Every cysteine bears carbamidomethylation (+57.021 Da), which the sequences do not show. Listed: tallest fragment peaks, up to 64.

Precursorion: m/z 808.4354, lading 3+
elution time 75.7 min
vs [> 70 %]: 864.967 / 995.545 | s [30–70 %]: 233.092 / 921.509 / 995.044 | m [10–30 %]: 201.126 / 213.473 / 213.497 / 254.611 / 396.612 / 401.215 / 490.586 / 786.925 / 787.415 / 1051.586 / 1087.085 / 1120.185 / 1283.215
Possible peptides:
1. YSALFLGVAYGATRYNYLKPR (prob. 0.90)
Elemental formula: C115H171N29O29
Calculated monoisotopic mass: 2422.2798 Da
Matched intensity: 67%
From protein: ATP synthase F(0) complex subunit e, mitochondrial (ATP5ME, P56385)
Taxon: Homo sapiens
Measured neutral mass: 2422.284 Da
Peak assignments:
  233.092 b2-H2O
  786.925 y13^2
  864.967 y15^2
  921.509 y16^2
  995.044 y17^2
  995.545 y17^2 isotope
  1051.586 y18^2

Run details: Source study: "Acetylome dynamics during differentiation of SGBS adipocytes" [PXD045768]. The origin of the sample is Homo sapiens. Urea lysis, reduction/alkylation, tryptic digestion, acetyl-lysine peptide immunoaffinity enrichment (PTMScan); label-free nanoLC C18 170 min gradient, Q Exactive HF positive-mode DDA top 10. The sample: strain: SGBS; material: differentiating adipocytes (cells); treatment: adipogenic differentiation; extract: acetyl-lysine immunoaffinity enriched peptides. Protein digestion was performed with trypsin. Instrument used: Q Exactive HF.